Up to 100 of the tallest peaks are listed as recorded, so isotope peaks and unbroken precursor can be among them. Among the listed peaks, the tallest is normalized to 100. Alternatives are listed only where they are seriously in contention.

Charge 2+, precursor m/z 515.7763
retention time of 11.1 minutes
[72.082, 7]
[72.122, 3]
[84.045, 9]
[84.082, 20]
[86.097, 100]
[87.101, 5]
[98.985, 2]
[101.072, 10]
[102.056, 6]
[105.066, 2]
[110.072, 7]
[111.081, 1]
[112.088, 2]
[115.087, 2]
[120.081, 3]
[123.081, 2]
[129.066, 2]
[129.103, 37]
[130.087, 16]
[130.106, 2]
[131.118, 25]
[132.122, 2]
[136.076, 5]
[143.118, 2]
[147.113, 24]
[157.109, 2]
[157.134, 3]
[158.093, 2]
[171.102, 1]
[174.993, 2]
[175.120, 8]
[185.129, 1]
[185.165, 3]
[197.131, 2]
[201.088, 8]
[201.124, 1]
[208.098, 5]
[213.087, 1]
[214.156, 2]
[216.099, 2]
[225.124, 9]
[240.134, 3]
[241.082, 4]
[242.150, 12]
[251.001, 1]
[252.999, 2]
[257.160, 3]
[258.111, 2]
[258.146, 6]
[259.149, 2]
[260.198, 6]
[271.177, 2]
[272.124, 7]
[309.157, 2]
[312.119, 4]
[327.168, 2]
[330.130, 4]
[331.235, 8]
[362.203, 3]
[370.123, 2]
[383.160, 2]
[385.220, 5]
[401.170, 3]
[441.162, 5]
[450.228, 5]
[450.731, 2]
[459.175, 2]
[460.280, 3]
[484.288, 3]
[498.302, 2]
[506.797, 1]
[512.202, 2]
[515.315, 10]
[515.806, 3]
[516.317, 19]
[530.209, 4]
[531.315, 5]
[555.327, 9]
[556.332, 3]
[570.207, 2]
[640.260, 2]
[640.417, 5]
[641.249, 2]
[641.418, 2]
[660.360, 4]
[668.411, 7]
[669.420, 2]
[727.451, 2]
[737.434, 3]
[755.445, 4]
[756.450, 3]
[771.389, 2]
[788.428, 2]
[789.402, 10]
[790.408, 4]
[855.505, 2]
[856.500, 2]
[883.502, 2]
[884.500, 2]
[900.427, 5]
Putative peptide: LQEEAEAIK (99%)
Chemical formula: C44H75N11O17 | Error: +3.7 ppm | Bond coverage: 7 of 8 | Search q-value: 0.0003 | From protein: LysM domain-containing protein (NITMOv2_2298, A0A0K2GCW8) | Measured neutral mass: 1029.538 Da | Order not fixed by the main ion series: L1-Q2
Peak annotations: 84.045: imm. E-18, 84.082: imm. K-17, 86.097: imm. L/I, 87.101: imm. L/I M+1, 101.072: imm. Q, 102.056: imm. E, 129.103: y(1)-18, 130.087: y(1)-17, 130.106: y(1)-18 M+1, 147.113: y(1), 214.156: a(2), 225.124: b(2)-17, 242.150: b(2), 260.198: y(2), 272.124: internal AEA, 312.119: internal EEA-18, 330.130: internal EEA, 331.235: y(3), 401.170: internal EAEA, 450.228: y(8)-18^2, 450.731: y(8)-18^2 M+1, 459.175: internal EEAE, 460.280: y(4), 531.315: y(5), 660.360: y(6), 771.389: y(7)-18, 789.402: y(7), 790.408: y(7) M+1, 900.427: y(8)-17

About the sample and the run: The specimen is from Nitrospira moscoviensis. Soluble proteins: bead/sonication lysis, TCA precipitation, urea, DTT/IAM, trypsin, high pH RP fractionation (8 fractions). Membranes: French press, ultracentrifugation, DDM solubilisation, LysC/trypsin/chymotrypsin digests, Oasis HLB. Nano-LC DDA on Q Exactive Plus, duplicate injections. Conditions of this sample: strain: M-1; genome: NZ_CP011801.1; material: cells; medium: NOB mineral salts medium with nitrite; setting: membrane bioreactor, steady state; extract: membrane protein fraction (DDM solubilised). For digestion, trypsin was used.